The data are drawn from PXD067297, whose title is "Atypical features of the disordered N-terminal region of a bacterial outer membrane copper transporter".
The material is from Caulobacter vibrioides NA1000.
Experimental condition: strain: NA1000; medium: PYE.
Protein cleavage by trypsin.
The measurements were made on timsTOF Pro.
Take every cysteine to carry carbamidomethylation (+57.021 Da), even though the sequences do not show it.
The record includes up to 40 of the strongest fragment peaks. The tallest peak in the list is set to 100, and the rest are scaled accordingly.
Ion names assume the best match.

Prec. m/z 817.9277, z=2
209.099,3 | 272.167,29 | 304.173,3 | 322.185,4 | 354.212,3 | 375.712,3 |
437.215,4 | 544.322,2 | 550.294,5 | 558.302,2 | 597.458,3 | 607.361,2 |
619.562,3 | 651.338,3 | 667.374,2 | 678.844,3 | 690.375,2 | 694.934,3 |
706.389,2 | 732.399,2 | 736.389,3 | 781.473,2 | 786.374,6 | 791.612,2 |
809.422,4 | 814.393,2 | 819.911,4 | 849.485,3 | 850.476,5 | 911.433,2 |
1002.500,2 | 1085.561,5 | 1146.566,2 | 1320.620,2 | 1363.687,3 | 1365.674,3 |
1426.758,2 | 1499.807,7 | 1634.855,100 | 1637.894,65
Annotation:
- y2 +PR, 272.17
- y7, 786.37
- y10 +TVV, 1085.56
- y13 +LDL, 1426.76
- b3 +HAL, 322.19
- b4 +D, 437.22
- b5 +L, 550.29
- b6 +T, 651.34
- b7(2+) +V, 375.71
- b8 +V, 849.49
- b13, 1363.69
- b3-18, 304.17
- b7-18, 732.40
- prec-17(2+), 809.42
- prec, 1634.86
Best hit: HALDLTVVNDAVDPR (prob. 99%)
Calculated monoisotopic mass: 1633.8424 Da; Error: -0.9 ppm; Intensity explained: 57%; Protein's organism: Caulobacter vibrioides; Precursor neutral mass: 1633.841 Da